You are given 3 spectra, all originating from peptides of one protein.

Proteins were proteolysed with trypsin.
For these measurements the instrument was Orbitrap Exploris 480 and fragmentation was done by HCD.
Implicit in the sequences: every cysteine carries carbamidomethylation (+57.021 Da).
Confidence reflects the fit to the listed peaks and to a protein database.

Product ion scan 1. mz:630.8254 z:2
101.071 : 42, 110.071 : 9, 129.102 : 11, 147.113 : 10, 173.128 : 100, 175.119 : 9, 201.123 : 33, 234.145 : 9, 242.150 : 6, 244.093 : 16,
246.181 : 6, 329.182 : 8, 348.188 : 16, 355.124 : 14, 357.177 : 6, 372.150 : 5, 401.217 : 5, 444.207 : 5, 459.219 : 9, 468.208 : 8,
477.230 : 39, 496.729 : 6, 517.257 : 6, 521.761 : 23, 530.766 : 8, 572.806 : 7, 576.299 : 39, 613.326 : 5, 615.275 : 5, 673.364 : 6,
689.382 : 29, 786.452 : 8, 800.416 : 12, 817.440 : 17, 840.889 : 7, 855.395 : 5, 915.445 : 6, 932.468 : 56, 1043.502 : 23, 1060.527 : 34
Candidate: SLQDQLVENSK [0.99]
Identified fragments:
101.071 : 42 immonium Q, 110.071 : 9 n/a, 129.102 : 11 y1-18, 147.113 : 10 y1, 173.128 : 100 a2, 175.119 : 9 n/a, 201.123 : 33 b2, 234.145 : 9 y2, 242.150 : 6 internal-LQ, 244.093 : 16 internal-QD,
246.181 : 6 n/a, 329.182 : 8 b3, 348.188 : 16 y3, 355.124 : 14 n/a, 357.177 : 6 internal-LQD, 372.150 : 5 internal-QDQ, 401.217 : 5 n/a, 444.207 : 5 b4, 459.219 : 9 y4-18, 468.208 : 8 n/a,
477.230 : 39 y4, 496.729 : 6 n/a, 517.257 : 6 n/a, 521.761 : 23 y9-18^2, 530.766 : 8 y9^2, 572.806 : 7 n/a, 576.299 : 39 y5, 613.326 : 5 n/a, 615.275 : 5 n/a, 673.364 : 6 n/a,
689.382 : 29 y6, 786.452 : 8 n/a, 800.416 : 12 y7-17, 817.440 : 17 y7, 840.889 : 7 n/a, 855.395 : 5 n/a, 915.445 : 6 y8-17, 932.468 : 56 y8, 1043.502 : 23 y9-17, 1060.527 : 34 y9

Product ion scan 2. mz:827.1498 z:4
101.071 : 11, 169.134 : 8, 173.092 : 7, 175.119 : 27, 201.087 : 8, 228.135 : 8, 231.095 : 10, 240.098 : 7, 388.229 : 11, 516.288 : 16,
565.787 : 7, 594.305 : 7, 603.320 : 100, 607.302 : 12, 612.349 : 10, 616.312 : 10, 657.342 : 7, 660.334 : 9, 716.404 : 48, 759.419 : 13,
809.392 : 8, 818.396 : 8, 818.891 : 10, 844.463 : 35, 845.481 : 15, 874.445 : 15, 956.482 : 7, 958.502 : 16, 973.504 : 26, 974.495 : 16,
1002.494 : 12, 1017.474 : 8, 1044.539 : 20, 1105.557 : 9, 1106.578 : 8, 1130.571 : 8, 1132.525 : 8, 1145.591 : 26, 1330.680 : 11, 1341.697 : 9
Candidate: LRSPSAFDQQTVSACSDGGPVTAEQISQNVR [0.99]
Identified fragments:
101.071 : 11 immonium Q, 169.134 : 8 n/a, 173.092 : 7 internal-TA, 175.119 : 27 y1, 201.087 : 8 internal-AE, 228.135 : 8 n/a, 231.095 : 10 n/a, 240.098 : 7 n/a, 388.229 : 11 y3, 516.288 : 16 y4,
565.787 : 7 b10^2, 594.305 : 7 n/a, 603.320 : 100 y5, 607.302 : 12 b11-18^2, 612.349 : 10 b6, 616.312 : 10 b11^2, 657.342 : 7 n/a, 660.334 : 9 n/a, 716.404 : 48 y6, 759.419 : 13 b7,
809.392 : 8 n/a, 818.396 : 8 n/a, 818.891 : 10 n/a, 844.463 : 35 y7, 845.481 : 15 n/a, 874.445 : 15 b8, 956.482 : 7 y8-17, 958.502 : 16 n/a, 973.504 : 26 y8, 974.495 : 16 n/a,
1002.494 : 12 b9, 1017.474 : 8 n/a, 1044.539 : 20 y9, 1105.557 : 9 n/a, 1106.578 : 8 n/a, 1130.571 : 8 b10, 1132.525 : 8 n/a, 1145.591 : 26 y10, 1330.680 : 11 b12, 1341.697 : 9 y12

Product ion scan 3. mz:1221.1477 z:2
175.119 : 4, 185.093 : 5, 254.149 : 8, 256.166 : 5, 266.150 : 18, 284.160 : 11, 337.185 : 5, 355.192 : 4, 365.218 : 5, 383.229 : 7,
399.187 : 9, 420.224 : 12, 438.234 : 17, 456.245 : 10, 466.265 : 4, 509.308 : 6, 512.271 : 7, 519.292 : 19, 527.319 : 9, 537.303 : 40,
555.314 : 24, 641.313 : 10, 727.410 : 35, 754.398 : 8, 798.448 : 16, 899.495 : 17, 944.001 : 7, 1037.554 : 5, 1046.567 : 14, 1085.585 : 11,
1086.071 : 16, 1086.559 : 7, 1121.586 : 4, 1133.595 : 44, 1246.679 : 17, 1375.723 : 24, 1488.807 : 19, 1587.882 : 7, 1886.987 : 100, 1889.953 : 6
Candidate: VTAPSVPSDVIEISFTAPAAELAR [0.99]
Identified fragments:
175.119 : 4 y1, 185.093 : 5 internal-PS, 254.149 : 8 b3-18, 256.166 : 5 n/a, 266.150 : 18 internal-PSV-18, 284.160 : 11 internal-PSV, 337.185 : 5 n/a, 355.192 : 4 n/a, 365.218 : 5 n/a, 383.229 : 7 n/a,
399.187 : 9 internal-VPSD, 420.224 : 12 n/a, 438.234 : 17 b5-18, 456.245 : 10 b5, 466.265 : 4 n/a, 509.308 : 6 n/a, 512.271 : 7 internal-PSDVI, 519.292 : 19 n/a, 527.319 : 9 a6, 537.303 : 40 b6-18,
555.314 : 24 b6, 641.313 : 10 internal-PSDVIE, 727.410 : 35 y7, 754.398 : 8 n/a, 798.448 : 16 y8, 899.495 : 17 y9, 944.001 : 7 y18^2, 1037.554 : 5 n/a, 1046.567 : 14 y10, 1085.585 : 11 n/a,
1086.071 : 16 n/a, 1086.559 : 7 n/a, 1121.586 : 4 n/a, 1133.595 : 44 y11, 1246.679 : 17 y12, 1375.723 : 24 y13, 1488.807 : 19 y14, 1587.882 : 7 y15, 1886.987 : 100 y18, 1889.953 : 6 n/a

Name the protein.
Polysaccharide chain length determinant N-terminal domain-containing protein (RL0810A, Q7WYS1, Rhizobium johnstonii).

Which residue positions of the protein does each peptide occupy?
LRSPSAFDQQTVSACSDGGPVTAEQISQNVR (84-114), VTAPSVPSDVIEISFTAPAAELAR (115-138), SLQDQLVENSK (169-179).

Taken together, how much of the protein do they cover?
66 of 275 residues covered (24%).